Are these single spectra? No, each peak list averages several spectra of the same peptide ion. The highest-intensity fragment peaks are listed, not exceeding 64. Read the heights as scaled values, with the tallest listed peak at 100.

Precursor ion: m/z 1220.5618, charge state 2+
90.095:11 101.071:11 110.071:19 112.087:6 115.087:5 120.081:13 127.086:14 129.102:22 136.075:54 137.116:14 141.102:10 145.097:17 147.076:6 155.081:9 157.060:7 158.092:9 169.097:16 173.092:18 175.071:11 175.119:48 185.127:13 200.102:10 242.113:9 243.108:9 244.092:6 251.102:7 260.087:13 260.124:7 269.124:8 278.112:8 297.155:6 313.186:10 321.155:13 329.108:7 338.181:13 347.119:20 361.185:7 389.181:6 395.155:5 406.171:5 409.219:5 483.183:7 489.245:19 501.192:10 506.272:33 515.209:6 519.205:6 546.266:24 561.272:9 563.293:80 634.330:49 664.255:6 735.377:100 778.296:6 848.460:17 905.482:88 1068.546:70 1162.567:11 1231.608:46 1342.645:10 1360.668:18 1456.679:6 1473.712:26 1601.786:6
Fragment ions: y1 175.119; y2 338.181; y3 409.219; y4 506.272; y5 563.293; y6 634.330; y7 735.377; y8 848.460; y9 905.482; y10 1068.546; y11 1231.608; y13 1473.712; b2 173.092; b3 260.124; b6 519.205; y1-NH3 158.092; y2-NH3 321.155; y4-NH3 489.245; y5-NH3 546.266; y12-NH3 1342.645; y13-NH3 1456.679; b2-H2O 155.081; b3-H2O 242.113; b6-H2O 501.192; b7-H2O 664.255; b8-H2O 778.296; a2 145.097; internal-PA-CO 141.102; internal-SS-CO 147.076; internal-SS-H2O 157.060; internal-PA 169.097; internal-SS 175.071; internal-NQ 243.108; internal-SGD 260.087; internal-YN 278.112; internal-AGPA 297.155; internal-SSGD 347.119; internal-GPAY 389.181; internal-NQY 406.171; imm Q 101.071; imm R-NH3 112.087; imm Y 136.075
Candidate sequences:
1) TASSGDYNK(+43.01)NQYYGITAGPAYR (0.99)
Chemical formula: C106H154N30O37
Theoretical neutral mass: 2439.1091 Da
Bond coverage: 15 of 21
Species: Escherichia coli
Order taken from the database: T1-A2, S4-D6, Y7-K9, N10-Q11

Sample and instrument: The sample was sourced from Escherichia coli. Precursors were fragmented using HCD.